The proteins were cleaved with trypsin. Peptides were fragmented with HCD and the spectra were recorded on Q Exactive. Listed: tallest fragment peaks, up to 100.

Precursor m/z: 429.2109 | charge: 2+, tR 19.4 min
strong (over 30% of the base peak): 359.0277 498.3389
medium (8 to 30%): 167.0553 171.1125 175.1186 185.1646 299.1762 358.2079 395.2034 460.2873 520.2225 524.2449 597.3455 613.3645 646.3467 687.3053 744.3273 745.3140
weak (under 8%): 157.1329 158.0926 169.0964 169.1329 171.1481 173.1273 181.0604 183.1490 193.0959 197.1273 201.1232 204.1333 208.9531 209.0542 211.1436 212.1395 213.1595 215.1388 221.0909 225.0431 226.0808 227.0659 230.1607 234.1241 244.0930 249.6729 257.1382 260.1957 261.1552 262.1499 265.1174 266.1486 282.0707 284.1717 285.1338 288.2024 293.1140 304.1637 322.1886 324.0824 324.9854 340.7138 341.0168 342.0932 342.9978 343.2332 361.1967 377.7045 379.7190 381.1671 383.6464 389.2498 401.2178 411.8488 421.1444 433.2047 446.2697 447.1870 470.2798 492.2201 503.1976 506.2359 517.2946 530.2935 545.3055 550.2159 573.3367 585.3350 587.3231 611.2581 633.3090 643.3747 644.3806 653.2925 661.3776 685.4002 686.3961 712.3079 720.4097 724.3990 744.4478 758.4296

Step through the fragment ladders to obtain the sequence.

Precursor: m/z 429.2109; charge: 2+; neutral mass: 856.407 Da.

For the y series, read from the C-terminus and start from water plus a proton (19.018):
y1 175.1186: +156.1008 = R
y3 395.2034: +220.0848 = possibly G + Y
y4 524.2449: +129.0415 = E
y5 687.3053: +163.0604 = Y
y6 744.3273: +57.0220 = G
MH+ - last y ion: 113.09 = L/I

Sequence with mass gaps: LGYE<220.0848>R. Each L may be isoleucine.

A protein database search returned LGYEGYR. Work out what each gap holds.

220.0848 Da is GY, whose residues add up to 220.085.
Whole peptide: calculated 856.408 Da, measured 856.407.

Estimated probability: 98%
Peak labels:
mz,ion
175.1186,y1
395.2034,y3
524.2449,y4
687.3053,y5
744.3273,y6
171.1125,b2
158.0926,y1-NH3
506.2359,y4-H2O